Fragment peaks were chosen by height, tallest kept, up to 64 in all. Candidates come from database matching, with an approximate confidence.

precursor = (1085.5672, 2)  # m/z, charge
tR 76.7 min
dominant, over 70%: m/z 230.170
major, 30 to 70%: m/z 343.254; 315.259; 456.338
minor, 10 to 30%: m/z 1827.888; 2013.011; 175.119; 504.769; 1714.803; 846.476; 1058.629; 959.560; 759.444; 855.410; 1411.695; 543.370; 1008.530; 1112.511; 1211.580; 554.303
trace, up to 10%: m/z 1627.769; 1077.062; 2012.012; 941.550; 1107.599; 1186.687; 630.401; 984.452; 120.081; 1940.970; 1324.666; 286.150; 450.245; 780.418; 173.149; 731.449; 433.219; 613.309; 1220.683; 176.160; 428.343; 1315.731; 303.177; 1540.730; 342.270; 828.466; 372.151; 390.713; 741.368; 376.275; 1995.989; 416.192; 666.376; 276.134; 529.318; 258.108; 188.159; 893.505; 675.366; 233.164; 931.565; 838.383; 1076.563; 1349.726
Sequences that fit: {"[+229.1629]-ILSSESLVQENQYFQR": "confident"}
Modified residues: a TMT 6/10/11-plex tag on the N-terminus; Explained intensity: 78%; Bond coverage: 15 of 15; Protein's organism: Equus caballus; Order not fixed by the main ion series: none
Assigned peaks:
120.081,immonium F
175.119,y(1)
230.170,whole tag
258.108,QE internal
276.134,FQ internal
286.150,y(2)-17
303.177,y(2)
315.259,a(1)
343.254,b(1)
372.151,QEN internal
428.343,a(2)
433.219,y(3)-17
450.245,y(3)
456.338,b(2)
543.370,b(3)
613.309,y(4)
630.401,b(4)
731.449,a(5)
741.368,y(5)
759.444,b(5)
828.466,b(6)-18
838.383,y(6)-17
846.476,b(6)
855.410,y(6)
931.565,a(7)
941.550,b(7)-18
959.560,b(7)
984.452,y(7)
1058.629,b(8)
1076.563,precursor-18^2
1077.062,precursor-17^2
1112.511,y(8)
1186.687,b(9)
1211.580,y(9)
1315.731,b(10)
1324.666,y(10)
1411.695,y(11)
1540.730,y(12)
1627.769,y(13)
1714.803,y(14)
1827.888,y(15)

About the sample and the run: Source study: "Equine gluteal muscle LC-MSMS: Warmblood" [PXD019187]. Source organism: Equus caballus. Experimental condition: strain: Warmblood; material: gluteus medius muscle; mixed groups: myofibrillar myopathy and control horses in one TMT10 set; extract: RIPA buffer protein extract, tryptic peptides. For digestion, trypsin was used. Mass spectrometer used: Q Exactive HF.